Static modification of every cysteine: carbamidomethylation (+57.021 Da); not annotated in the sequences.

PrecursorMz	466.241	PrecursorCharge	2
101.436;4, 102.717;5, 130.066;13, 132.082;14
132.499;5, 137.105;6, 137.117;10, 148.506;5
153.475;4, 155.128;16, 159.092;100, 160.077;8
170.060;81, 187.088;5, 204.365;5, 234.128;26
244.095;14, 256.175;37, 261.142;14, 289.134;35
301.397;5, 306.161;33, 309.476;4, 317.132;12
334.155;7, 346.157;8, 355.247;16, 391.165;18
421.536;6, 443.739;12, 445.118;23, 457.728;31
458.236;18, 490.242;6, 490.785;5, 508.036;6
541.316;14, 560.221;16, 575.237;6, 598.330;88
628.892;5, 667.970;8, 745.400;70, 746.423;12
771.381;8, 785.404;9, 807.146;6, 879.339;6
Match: WFGADVTK[+8.0142] (99%)
Modifications: a heavy SILAC label on K8; Elemental formula: C38[13C]6H62N8[15N]2O12; Bond coverage: 6 of 7; Source protein: L-cystine-binding protein TcyJ (tcyJ, P0AEM9); Position in protein: 259-266; Species: Escherichia coli; Residues whose order the peaks leave open: A4-D5
Ions assigned:
* 155.128 = y1
* 256.175 = y2
* 355.247 = y3
* 541.316 = y5
* 598.330 = y6
* 745.400 = y7
* 334.155 = b2
* 137.117 = y1-H2O
* 306.161 = a2
* 457.728 = precursor-NH3^2
* 244.095 = internal GAD
* 391.165 = internal FGAD
* 159.092 = Imm-W
* 458.236 = precursor-NH3^2 isotope

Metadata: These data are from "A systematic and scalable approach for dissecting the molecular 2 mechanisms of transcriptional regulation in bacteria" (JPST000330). In terms of species, the sample is from Escherichia coli. Digestion of the proteins employed trypsin. Instrument: LTQ Orbitrap Elite, HCD.